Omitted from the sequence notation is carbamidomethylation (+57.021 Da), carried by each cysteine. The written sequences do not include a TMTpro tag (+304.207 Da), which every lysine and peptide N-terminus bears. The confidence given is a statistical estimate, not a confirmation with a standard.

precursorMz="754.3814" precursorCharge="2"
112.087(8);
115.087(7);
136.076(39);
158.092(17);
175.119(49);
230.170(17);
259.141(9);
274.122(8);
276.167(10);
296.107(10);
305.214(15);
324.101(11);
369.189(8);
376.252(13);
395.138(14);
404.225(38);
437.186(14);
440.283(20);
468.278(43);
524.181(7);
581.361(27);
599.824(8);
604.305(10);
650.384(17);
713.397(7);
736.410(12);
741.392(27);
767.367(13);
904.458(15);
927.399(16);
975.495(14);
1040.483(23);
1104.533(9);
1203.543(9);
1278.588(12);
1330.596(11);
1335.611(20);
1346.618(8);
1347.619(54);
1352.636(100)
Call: YICYAEQTR
P(correct): 99%
Mods: only the fixed ones
Molecular formula: C60[13C]7H103N15[15N]2O20S
Monoisotopic mass: 1506.7462 Da
Precursor mass error: +1.4 ppm
Cleavages seen: 8 of 8
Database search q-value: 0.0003
Protein: 5'-nucleotidase domain-containing protein 3 (NT5DC3, Q86UY8)
Species: Homo sapiens
Residues the ladder does not order: none
Peak assignments:
175.119  y1
276.167  y2
404.225  y3
604.305  y5
767.367  y6
927.399  y7
1040.483  y8
468.278  b1
581.361  b2
741.392  b3
904.458  b4
975.495  b5
1104.533  b6
158.092  y1-NH3
259.141  y2-NH3
440.283  a1
713.397  a3
274.122  IC internal
296.107  CY-CO internal
324.101  CY internal
395.138  CYA internal
437.186  ICY internal
524.181  CYAE internal
112.087  imm. R-NH3
136.076  imm. Y
305.214  tag ion

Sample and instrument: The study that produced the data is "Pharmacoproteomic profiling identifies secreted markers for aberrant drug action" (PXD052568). Species: Homo sapiens. The study profiled the effects of 46 drugs and 8 tool compounds with different levels of liver-injury concern on the secretome of HepaRG hepatocyte-like cells, using TMT-based proteomics. Intracellular thermal proteome profiling was used to link dysregulated mechanisms to extracellular markers. Conditions of this sample: strain: HepaRG. Proteins were proteolysed with trypsin.